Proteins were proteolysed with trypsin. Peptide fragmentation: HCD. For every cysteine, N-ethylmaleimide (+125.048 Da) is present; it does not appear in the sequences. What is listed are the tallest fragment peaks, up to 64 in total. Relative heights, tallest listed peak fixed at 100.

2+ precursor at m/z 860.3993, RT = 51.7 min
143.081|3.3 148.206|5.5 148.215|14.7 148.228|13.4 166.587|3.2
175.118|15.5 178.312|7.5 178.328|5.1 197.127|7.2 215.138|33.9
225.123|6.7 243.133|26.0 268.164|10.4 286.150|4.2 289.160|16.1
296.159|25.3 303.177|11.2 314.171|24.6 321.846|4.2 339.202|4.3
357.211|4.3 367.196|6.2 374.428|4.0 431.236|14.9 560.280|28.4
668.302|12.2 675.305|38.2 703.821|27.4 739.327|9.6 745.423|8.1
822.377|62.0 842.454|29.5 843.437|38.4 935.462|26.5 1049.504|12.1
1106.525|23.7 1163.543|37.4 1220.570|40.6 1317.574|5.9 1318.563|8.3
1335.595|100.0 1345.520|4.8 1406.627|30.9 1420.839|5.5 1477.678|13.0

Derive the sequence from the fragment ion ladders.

The precursor appears at m/z 860.3993 with charge 2+; its neutral mass is 1718.784 Da.

y ions, from the C-terminus, starting at water plus a proton (19.018):
y1 175.118: +156.100 = R
y2 303.177: +128.059 = Q
y3 431.236: +128.059 = Q
y4 560.280: +129.044 = E
y5 675.305: +115.025 = D
y6 822.377: +147.072 = F
y7 935.462: +113.085 = L/I
y8 1049.504: +114.042 = N
y9 1106.525: +57.021 = G
y10 1163.543: +57.018 = G
y11 1220.570: +57.027 = G
y12 1335.595: +115.025 = tentatively D
y13 1406.627: +71.032 = A
y14 1477.678: +71.051 = A
Step from the last y ion to MH+: 242.11 = a mass that would fit E + L/I, or N + Q

The b-ion series, read from the N-terminus, with a start of 1.007 (one proton):
b2 243.133: +242.126 = a mass that would fit E + L/I, or K + N
b3 314.171: +71.038 = A

Putting the steps together: [gap 242.126]AA[gap 115.025]GGGNLFDEQQR. This is not a full sequence. L = Leu or Ile.

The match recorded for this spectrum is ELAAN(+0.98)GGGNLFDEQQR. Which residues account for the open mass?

The gap of 242.126 is EL, calculated 242.127.
The gap of 115.025 is N(+0.98), calculated 115.027.
The peptide's calculated mass is 1718.786 Da.

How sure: 0.99
Fragment ions:
- 143.081: internal-AA
- 175.118: y1
- 215.138: a2
- 225.123: b2-H2O
- 243.133: b2
- 286.150: y2-NH3
- 296.159: b3-H2O
- 303.177: y2
- 314.171: b3
- 367.196: b4-H2O
- 431.236: y3
- 560.280: y4
- 668.302: y12^2+
- 675.305: y5
- 703.821: y13^2+
- 739.327: y14^2+
- 822.377: y6
- 935.462: y7
- 1049.504: y8
- 1106.525: y9
- 1163.543: y10
- 1220.570: y11
- 1317.574: y12-H2O
- 1318.563: y12-NH3
- 1335.595: y12
- 1406.627: y13
- 1477.678: y14